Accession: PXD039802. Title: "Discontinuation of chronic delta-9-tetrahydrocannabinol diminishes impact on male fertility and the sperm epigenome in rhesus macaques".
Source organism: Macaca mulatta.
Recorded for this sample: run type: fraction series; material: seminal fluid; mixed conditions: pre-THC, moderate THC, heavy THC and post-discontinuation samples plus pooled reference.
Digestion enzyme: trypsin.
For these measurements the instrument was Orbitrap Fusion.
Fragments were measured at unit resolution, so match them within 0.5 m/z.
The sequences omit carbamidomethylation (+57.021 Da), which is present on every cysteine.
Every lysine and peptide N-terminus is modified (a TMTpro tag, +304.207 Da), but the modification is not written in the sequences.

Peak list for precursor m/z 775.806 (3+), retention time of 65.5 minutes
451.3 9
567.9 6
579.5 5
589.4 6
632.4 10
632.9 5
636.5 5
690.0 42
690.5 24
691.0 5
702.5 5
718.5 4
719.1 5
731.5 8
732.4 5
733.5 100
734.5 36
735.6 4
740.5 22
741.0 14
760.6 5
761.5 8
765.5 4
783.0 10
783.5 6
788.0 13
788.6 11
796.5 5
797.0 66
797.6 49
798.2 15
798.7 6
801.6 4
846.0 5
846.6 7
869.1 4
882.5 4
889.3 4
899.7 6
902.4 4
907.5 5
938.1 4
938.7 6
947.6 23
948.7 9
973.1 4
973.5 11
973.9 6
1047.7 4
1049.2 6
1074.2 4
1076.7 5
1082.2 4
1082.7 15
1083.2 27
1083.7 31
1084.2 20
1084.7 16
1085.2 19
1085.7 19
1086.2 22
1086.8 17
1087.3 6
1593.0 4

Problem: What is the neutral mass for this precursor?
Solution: (m/z − 1.00728) × 3 = 2324.396 Da.

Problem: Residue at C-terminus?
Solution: Lysine (K).

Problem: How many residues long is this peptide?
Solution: Length: 14 residues.

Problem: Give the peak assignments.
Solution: 733.5 y4, 797.0 b10^2+, 690.0 b8^2+, 734.5 y4 isotope, 947.6 y6, 740.5 b9^2+, 788.0 b10-H2O^2+, 632.4 b7^2+, 451.3 y1, 948.7 y6 isotope, 731.5 b9-H2O^2+, 846.6 y5, 567.9 b6^2+, 589.4 b4, 636.5 y3, 579.5 y2, 702.5 b5, 938.1 b13^2+, 869.1 y10^2+, 1593.0 b10

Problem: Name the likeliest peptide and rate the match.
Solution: GGAVLKEDTLPGQK
Conf.: firm, 99%
Alternative assignments: none